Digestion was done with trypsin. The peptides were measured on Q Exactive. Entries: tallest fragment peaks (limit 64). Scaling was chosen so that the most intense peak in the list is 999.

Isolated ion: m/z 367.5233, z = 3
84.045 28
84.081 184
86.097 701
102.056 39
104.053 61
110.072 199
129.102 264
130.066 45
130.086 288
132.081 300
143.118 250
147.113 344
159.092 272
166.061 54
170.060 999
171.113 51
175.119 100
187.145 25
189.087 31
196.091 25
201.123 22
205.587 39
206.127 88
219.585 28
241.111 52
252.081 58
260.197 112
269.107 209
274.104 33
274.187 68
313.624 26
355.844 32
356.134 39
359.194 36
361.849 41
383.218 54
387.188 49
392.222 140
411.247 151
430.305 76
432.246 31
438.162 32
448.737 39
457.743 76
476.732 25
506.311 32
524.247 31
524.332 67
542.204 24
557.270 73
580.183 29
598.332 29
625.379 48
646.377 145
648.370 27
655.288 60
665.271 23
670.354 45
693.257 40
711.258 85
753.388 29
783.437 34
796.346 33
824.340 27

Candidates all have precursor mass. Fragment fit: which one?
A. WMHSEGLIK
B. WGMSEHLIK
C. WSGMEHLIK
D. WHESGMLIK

Answer: A (WMHSEGLIK). Per candidate, the matched b and y ions number 8 for A, 4 for B, 4 for C and 5 for D.

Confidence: confident
Fragment ions: y1 147.113, y2 260.197, y3²⁺ 187.145, y4 430.305, y6 646.377, y7 783.437, y7²⁺ 392.222, y8²⁺ 457.743, y1-H2O 129.102, y1-NH3 130.086, y7-H2O²⁺ 383.218, y8-H2O²⁺ 448.737, parent-NH3³⁺ 361.849, int SEG 274.104, int SEGL 387.188, Imm-E-H2O 84.045, Imm-K-NH3 84.081, Imm-L/I 86.097, Imm-E 102.056, Imm-M 104.053, Imm-H 110.072, Imm-W 159.092